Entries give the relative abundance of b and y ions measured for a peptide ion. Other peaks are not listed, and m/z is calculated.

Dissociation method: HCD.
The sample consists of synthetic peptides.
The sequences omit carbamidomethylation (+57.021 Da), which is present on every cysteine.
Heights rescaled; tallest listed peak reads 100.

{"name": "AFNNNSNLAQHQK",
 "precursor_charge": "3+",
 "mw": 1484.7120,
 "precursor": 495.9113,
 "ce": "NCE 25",
 "peakList": [[147.11, 1, "y1"], [219.11, 13, "b2"], [270.65, 1, "y4(2+)"], [275.17, 2, "y2"], [306.17, 1, "y5(2+)"], [333.16, 1, "b3"], [362.71, 1, "y6(2+)"], [412.23, 3, "y3"], [419.73, 1, "y7(2+)"], [447.20, 1, "b4"], [463.25, 3, "y8(2+)"], [520.27, 6, "y9(2+)"], [540.29, 3, "y4"], [561.24, 1, "b5"], [577.29, 15, "y10(2+)"], [606.28, 1, "b11(2+)"], [611.33, 7, "y5"], [634.31, 100, "y11(2+)"], [648.27, 1, "b6"], [707.84, 10, "y12(2+)"], [724.41, 2, "y6"], [762.32, 1, "b7"], [838.45, 2, "y7"], [875.40, 1, "b8"], [925.48, 3, "y8"], [1039.53, 1, "y9"]]}

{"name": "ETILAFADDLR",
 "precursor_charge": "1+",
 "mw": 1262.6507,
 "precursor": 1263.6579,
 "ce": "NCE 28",
 "peakList": [[175.12, 14, "y1"], [288.20, 100, "y2"], [344.18, 3, "b3"], [403.23, 34, "y3"], [457.27, 2, "b4"], [518.26, 4, "y4"], [528.30, 4, "b5"], [589.29, 2, "y5"], [675.37, 2, "b6"], [736.36, 2, "y6"], [746.41, 1, "b7"], [807.40, 3, "y7"], [861.44, 1, "b8"], [920.48, 1, "y8"], [976.46, 2, "b9"], [1033.57, 2, "y9"], [1089.55, 1, "b10"], [1134.62, 8, "y10"]]}

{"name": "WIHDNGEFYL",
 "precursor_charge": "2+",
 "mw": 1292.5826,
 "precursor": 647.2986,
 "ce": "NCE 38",
 "peakList": [[132.10, 53, "y1"], [295.17, 52, "y2"], [437.23, 54, "b3"], [552.26, 21, "b4"], [666.30, 30, "b5"], [723.32, 31, "b6"], [852.36, 100, "b7"], [999.43, 34, "b8"]]}

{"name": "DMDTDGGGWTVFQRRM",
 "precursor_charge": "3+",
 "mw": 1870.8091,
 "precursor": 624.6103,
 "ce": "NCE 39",
 "peakList": [[150.06, 20, "y1"], [247.07, 19, "b2"], [306.16, 5, "y2"], [362.10, 6, "b3"], [418.73, 2, "y6(2+)"], [462.26, 2, "y3"], [469.26, 4, "y7(2+)"], [562.30, 3, "y8(2+)"], [590.32, 2, "y4"], [590.81, 5, "y9(2+)"], [619.32, 7, "y10(2+)"], [647.83, 100, "y11(2+)"], [705.34, 26, "y12(2+)"], [755.86, 33, "y13(2+)"], [813.38, 34, "y14(2+)"]]}

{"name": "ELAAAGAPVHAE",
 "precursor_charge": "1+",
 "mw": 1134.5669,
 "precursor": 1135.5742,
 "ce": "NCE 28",
 "peakList": [[356.16, 44, "y3"], [385.21, 2, "b4"], [456.25, 3, "b5"], [513.27, 8, "b6"], [552.28, 100, "y5"], [584.30, 16, "b7"], [623.31, 13, "y6"], [680.34, 20, "y7"], [681.36, 3, "b8"], [751.37, 14, "y8"], [780.43, 8, "b9"], [822.41, 10, "y9"], [893.45, 8, "y10"], [917.48, 31, "b10"], [988.52, 26, "b11"], [1006.53, 4, "y11"]]}

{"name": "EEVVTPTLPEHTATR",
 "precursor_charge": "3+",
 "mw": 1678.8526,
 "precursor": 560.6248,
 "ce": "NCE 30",
 "peakList": [[175.12, 12, "y1"], [259.09, 29, "b2"], [347.20, 3, "y3"], [358.16, 11, "b3"], [406.21, 22, "y7(2+)"], [462.75, 16, "y8(2+)"], [561.80, 100, "y10(2+)"], [585.31, 4, "y5"], [612.32, 44, "y11(2+)"], [655.33, 4, "b6"], [811.41, 94, "y7"], [924.49, 4, "y8"], [1025.54, 10, "y9"], [1122.59, 10, "y10"]]}

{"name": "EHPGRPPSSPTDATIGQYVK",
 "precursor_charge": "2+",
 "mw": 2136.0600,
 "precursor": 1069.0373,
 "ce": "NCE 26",
 "peakList": [[147.11, 6, "y1"], [267.11, 20, "b2"], [409.24, 14, "y3"], [577.28, 22, "b5"], [594.32, 21, "y5"], [707.41, 5, "y6"], [800.89, 5, "b16(2+)"], [864.92, 22, "b17(2+)"], [879.49, 33, "y8"], [935.99, 100, "y18(2+)"], [946.45, 41, "b18(2+)"], [995.98, 58, "b19(2+)"], [1004.52, 55, "y19(2+)"], [1258.58, 34, "b12"], [1560.79, 15, "y15"], [1870.97, 6, "y18"]]}

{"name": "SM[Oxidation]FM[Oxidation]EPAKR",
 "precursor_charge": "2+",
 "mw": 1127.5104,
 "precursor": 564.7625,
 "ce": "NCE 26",
 "peakList": [[175.12, 39, "y1"], [235.07, 61, "b2"], [382.14, 26, "b3"], [447.73, 92, "y7(2+)"], [471.30, 82, "y4"], [521.25, 32, "y8(2+)"], [600.35, 35, "y5"], [658.22, 26, "b5"], [747.38, 43, "y6"], [894.45, 100, "y7"]]}

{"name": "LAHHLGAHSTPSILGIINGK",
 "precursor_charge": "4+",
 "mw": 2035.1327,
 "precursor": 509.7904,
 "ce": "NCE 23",
 "peakList": [[147.11, 4, "y1"], [185.13, 1, "b2"], [204.13, 4, "y2"], [272.68, 2, "y5(2+)"], [301.19, 1, "y6(2+)"], [318.18, 8, "y3"], [357.73, 18, "y7(2+)"], [403.88, 5, "b12(3+)"], [431.26, 24, "y4"], [479.27, 4, "b14(3+)"], [498.27, 4, "b15(3+)"], [513.27, 9, "b10(2+)"], [544.35, 13, "y5"], [561.79, 1, "b11(2+)"], [572.32, 9, "y17(3+)"], [601.37, 100, "y6"], [605.31, 76, "b12(2+)"], [661.85, 98, "b13(2+)"], [714.45, 17, "y7"], [718.39, 11, "b14(2+)"], [746.90, 23, "b15(2+)"], [803.45, 2, "b16(2+)"], [1025.53, 2, "b10"]]}

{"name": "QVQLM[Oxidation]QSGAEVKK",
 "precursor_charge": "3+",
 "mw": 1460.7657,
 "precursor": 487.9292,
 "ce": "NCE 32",
 "peakList": [[147.11, 45, "y1"], [228.13, 18, "b2"], [275.21, 36, "y2"], [287.68, 6, "y5(2+)"], [316.19, 7, "y6(2+)"], [356.19, 17, "b3"], [359.71, 15, "y7(2+)"], [374.28, 26, "y3"], [423.74, 6, "y8(2+)"], [469.28, 24, "b4"], [497.26, 42, "y9(2+)"], [503.32, 19, "y4"], [553.80, 35, "y10(2+)"], [574.36, 22, "y5"], [616.31, 10, "b5"], [617.83, 11, "y11(2+)"], [631.38, 100, "y6"], [658.34, 3, "b12(2+)"], [718.41, 79, "y7"], [846.47, 39, "y8"], [993.50, 7, "y9"], [1106.59, 3, "y10"]]}

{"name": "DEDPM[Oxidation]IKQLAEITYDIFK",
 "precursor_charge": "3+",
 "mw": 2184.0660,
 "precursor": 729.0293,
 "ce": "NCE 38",
 "peakList": [[147.11, 43, "y1"], [245.08, 58, "b2"], [294.18, 100, "y2"], [360.10, 30, "b3"], [393.71, 2, "y6(2+)"], [407.27, 42, "y3"], [450.25, 4, "y7(2+)"], [457.16, 12, "b4"], [487.22, 2, "b8(2+)"], [522.29, 41, "y4"], [543.76, 3, "b9(2+)"], [579.28, 2, "b10(2+)"], [685.36, 47, "y5"], [717.28, 19, "b6"], [734.91, 2, "y12(2+)"], [786.40, 79, "y6"], [845.37, 4, "b7"], [899.49, 31, "y7"], [913.49, 8, "y15(2+)"], [973.43, 21, "b8"], [1028.53, 27, "y8"], [1086.51, 4, "b9"], [1099.57, 22, "y9"], [1157.55, 2, "b10"], [1212.65, 10, "y10"], [1286.59, 3, "b11"], [1340.71, 6, "y11"], [1468.80, 5, "y12"]]}

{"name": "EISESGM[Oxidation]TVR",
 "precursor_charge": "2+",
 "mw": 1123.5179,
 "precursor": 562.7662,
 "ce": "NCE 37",
 "peakList": [[175.12, 59, "y1"], [243.13, 20, "b2"], [274.19, 15, "y2"], [330.17, 3, "b3"], [333.67, 2, "y6(2+)"], [375.24, 25, "y3"], [522.27, 11, "y4"], [579.29, 46, "y5"], [666.32, 100, "y6"], [795.37, 22, "y7"], [882.40, 87, "y8"]]}